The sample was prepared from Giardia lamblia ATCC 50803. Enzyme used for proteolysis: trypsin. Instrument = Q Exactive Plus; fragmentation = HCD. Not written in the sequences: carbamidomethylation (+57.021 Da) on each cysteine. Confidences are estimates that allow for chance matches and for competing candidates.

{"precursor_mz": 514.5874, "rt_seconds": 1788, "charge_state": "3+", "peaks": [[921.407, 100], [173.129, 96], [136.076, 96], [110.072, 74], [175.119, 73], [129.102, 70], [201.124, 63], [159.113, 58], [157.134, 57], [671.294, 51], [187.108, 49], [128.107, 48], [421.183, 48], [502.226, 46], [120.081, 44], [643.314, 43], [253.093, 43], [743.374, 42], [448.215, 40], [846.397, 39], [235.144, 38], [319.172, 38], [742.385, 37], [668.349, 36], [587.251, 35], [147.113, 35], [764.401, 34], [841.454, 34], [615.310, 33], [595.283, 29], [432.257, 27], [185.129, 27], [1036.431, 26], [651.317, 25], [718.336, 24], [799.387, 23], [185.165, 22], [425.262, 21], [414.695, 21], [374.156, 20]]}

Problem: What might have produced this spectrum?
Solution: TREDLQMNEHIR 0.99

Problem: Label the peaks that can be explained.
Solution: 110.072 is imm H, 175.119 is y1+, 425.262 is y3+, 502.226 is b4+, 615.310 is b5+, 651.317 is y5-NH3+, 668.349 is y5+, 743.374 is b6+, 799.387 is y6+

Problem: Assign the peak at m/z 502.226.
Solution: The ion b4+ gives the peak at m/z 502.226; it corresponds to the first 4 residues (TRED), charge 1+.

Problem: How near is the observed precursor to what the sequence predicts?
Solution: We calculate m/z 514.5878, so the error is -0.8 ppm.